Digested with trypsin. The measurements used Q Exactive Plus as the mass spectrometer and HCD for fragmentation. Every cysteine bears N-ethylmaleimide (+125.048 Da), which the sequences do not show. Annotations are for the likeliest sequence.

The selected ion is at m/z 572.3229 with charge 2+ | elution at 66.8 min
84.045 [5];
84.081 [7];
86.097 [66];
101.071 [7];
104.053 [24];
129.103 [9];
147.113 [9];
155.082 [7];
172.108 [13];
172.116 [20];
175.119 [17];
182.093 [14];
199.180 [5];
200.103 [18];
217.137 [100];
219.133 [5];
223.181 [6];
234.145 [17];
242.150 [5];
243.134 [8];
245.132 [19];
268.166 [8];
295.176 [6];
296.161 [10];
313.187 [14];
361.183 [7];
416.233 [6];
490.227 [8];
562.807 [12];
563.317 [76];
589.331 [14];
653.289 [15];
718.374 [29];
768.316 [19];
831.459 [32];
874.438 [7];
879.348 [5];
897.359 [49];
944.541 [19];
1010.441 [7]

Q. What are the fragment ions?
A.
147.113 y1+
234.145 y2+
589.331 y5+
718.374 y6+
831.459 y7+
416.233 y7++
944.541 y8+
200.103 b2+
313.187 b3+
129.103 y1-H2O+
182.093 b2-H2O+
295.176 b3-H2O+
296.161 b3-NH3+
101.071 a1+
172.108 a2+
563.317 p-H2O++
243.134 internal LE
84.045 E-H2O immonium
84.081 K-NH3 immonium
86.097 L/I immonium

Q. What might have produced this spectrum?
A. QAILEQQVSK (prob. 99%)
Apparently also in the isolation window: MIEDYEADR (2+), giving y1+ 175.119, b2+ 245.132, y3+ 361.183, y4+ 490.227, y5+ 653.289, y6+ 768.316, y7+ 897.359, y8+ 1010.441